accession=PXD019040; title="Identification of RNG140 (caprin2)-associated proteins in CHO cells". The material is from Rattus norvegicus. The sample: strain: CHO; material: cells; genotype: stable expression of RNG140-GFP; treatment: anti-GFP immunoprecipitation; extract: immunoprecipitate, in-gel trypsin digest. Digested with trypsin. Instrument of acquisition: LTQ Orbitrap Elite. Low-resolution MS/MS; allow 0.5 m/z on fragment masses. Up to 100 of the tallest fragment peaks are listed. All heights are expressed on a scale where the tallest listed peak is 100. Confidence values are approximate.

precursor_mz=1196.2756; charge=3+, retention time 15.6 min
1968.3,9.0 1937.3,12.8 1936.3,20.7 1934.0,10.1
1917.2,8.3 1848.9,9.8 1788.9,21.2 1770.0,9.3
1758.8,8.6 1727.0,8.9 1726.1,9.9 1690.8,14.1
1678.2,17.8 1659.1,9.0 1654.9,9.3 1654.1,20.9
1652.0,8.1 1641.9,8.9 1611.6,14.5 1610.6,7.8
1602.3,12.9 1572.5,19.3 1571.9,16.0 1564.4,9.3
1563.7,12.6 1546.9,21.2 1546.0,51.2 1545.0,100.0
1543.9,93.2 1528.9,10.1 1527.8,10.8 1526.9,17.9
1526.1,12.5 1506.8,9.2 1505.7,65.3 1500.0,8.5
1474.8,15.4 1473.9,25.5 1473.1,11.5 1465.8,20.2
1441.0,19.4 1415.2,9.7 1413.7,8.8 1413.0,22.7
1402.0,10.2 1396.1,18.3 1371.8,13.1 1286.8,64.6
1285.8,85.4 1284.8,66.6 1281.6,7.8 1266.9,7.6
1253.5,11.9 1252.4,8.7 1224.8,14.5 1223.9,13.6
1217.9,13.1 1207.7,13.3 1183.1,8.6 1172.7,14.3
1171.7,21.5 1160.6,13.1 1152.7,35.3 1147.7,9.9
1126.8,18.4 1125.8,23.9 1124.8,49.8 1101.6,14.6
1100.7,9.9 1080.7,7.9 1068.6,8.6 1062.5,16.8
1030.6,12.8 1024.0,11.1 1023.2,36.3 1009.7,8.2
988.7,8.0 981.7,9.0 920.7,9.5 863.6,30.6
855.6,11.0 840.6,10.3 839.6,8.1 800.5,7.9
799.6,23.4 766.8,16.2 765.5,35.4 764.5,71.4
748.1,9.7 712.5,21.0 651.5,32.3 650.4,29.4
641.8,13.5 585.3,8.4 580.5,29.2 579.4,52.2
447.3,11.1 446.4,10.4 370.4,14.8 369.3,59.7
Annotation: 369.3 (y3), 579.4 (y5), 650.4 (y6), 764.5 (y7), 863.6 (y8), 1124.8 (y10), 1223.9 (y11), 1473.9 (y29++), 446.4 (b4), 855.6 (b9), 1100.7 (b12), 1171.7 (b13), 1284.8 (b14), 1371.8 (b15), 1543.9 (b17), 1266.9 (b14-H2O), 370.4 (y3 isotope), 765.5 (y7 isotope), 1125.8 (y10 isotope), 1172.7 (b13 isotope), 1545.0 (b17 isotope)
First choice: GFQLPPASGSSAAISTAPFQAM[Oxidation]QTVFNVNAPLPPR selected as M+1 [0.65] / GFQ[Deamidated]LPPASGSSAAISTAPFQAM[Oxidation]QTVFNVNAPLPPR [0.20] / anything else [0.15]
Species: Rattus norvegicus; Measured neutral mass: 3585.805 Da (M+1 peak)